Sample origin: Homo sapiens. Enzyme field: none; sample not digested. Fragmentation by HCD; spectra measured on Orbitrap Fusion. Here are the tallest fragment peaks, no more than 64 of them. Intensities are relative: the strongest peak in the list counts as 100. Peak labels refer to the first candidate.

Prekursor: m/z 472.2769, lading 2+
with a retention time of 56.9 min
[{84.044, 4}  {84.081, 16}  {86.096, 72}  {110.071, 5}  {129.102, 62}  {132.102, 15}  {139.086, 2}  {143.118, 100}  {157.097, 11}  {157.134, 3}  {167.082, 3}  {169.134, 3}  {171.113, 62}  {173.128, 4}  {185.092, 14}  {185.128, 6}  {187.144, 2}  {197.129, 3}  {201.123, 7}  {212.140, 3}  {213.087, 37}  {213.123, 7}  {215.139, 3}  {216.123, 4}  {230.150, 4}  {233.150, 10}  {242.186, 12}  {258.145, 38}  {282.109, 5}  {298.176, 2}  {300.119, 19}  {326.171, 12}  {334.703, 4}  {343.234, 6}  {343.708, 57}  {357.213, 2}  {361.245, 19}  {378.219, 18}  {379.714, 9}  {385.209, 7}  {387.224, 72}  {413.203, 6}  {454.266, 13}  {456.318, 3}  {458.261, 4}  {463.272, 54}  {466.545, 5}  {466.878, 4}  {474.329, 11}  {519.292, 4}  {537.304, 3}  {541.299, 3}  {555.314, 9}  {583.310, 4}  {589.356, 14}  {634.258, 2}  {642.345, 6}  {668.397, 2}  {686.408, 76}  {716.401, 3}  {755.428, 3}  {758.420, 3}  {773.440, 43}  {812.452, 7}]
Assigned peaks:
132.102 y1 +L
233.150 y2 +T
361.245 y3 +K
474.329 y4 +I
589.356 y5 +D
686.408 y6 +P
343.708 y6²⁺
773.440 y7 +S
387.224 y7²⁺
171.113 b2 +GL
258.145 b3 +S
583.310 b6 +PDI
812.452 b8 +KT
215.139 y2-H2O
343.234 y3-H2O
456.318 y4-H2O
668.397 y6-H2O
334.703 y6-H2O²⁺
755.428 y7-H2O
378.219 y7-H2O²⁺
143.118 a2
230.150 a3
555.314 a6
463.272 p-H2O²⁺
157.097 internal SP-CO
167.082 internal SP-H2O
173.128 internal LS-CO
185.092 internal SP
201.123 internal LS
213.087 internal PD
242.186 internal IK
282.109 internal SPD-H2O
298.176 internal LSP
300.119 internal SPD
326.171 internal PDI
357.213 internal DIK
413.203 internal LSPD
454.266 internal PDIK
458.261 internal DIKT
84.081 K-NH3 immonium
86.096 L/I immonium
Interpretation: GLSPDIKTL (confidence 0.99)
PTMs: none
Precursor mass error: +0.7 ppm
Matched intensity: 85%
Protein's organism: Homo sapiens